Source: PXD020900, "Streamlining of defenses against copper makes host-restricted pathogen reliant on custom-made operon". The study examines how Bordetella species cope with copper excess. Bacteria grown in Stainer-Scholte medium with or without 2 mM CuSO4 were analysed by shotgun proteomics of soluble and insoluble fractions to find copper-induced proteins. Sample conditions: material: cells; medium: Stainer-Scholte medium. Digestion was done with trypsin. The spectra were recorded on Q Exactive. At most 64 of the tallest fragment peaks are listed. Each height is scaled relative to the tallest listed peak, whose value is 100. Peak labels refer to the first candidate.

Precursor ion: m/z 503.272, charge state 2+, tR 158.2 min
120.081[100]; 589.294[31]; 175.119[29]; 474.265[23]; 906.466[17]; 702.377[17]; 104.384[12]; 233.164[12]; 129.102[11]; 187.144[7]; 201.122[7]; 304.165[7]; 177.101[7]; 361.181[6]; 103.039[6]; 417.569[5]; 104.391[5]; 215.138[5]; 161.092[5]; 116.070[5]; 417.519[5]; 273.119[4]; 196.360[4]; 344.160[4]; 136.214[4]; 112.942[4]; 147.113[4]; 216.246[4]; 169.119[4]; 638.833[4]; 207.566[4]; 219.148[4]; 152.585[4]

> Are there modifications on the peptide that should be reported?
No, nothing to report.

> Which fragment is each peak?
175.119 → y_1 +R
361.181 → y_3 +AD
474.265 → y_4 +L
589.294 → y_5 +D
702.377 → y_6 +I
906.466 → y_8 +GF
304.165 → b_3 +VGF
273.119 → y_2-NH3
344.160 → y_3-NH3
129.102 → a_2
120.081 → immonium F

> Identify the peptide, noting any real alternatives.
{"VGFIDLADR": "99%"}